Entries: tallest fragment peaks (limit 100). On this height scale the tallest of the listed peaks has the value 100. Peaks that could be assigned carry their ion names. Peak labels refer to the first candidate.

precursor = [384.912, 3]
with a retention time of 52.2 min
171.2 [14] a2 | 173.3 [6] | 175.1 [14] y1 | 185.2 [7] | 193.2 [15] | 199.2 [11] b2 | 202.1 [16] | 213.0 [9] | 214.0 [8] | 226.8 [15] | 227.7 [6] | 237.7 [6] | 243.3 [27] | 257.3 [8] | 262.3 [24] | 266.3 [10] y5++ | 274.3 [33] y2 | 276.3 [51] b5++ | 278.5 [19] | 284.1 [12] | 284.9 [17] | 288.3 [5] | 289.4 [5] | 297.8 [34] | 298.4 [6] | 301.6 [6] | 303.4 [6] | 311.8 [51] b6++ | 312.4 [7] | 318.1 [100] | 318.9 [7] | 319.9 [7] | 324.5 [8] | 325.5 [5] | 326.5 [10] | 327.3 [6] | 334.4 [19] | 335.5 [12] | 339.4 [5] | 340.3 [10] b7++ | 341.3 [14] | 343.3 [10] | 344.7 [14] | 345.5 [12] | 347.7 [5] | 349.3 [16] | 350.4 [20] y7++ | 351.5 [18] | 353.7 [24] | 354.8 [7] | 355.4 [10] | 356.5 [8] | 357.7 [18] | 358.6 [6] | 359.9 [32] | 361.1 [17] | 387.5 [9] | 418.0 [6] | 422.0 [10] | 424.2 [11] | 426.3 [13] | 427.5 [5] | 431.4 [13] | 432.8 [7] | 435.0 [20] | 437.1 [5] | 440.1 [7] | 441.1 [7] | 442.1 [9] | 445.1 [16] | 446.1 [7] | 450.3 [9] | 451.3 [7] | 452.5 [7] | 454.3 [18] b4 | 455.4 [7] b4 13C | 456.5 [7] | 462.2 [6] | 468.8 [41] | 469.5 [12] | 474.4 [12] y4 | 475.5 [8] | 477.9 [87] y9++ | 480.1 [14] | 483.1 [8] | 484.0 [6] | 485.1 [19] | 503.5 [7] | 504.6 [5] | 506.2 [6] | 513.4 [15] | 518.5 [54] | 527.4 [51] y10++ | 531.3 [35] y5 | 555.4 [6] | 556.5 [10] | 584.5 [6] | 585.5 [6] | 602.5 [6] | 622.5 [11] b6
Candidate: VVRVPAGSLVR (prob. 99%)
Molecular formula: C51H93N17O13 | Matched intensity: 29% | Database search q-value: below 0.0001 | Taxon: Bos taurus

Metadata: Sample source (organism): Bos taurus. Experimental condition: material: follicular fluid extracellular vesicles; setting: small antral follicles 3-6 mm; extract: SDS-PAGE 10 bands, in-gel trypsin digest. Protease for the digest: trypsin. Instrument of acquisition: LTQ Orbitrap Velos. Fragments were measured at unit resolution, so match them within 0.5 m/z.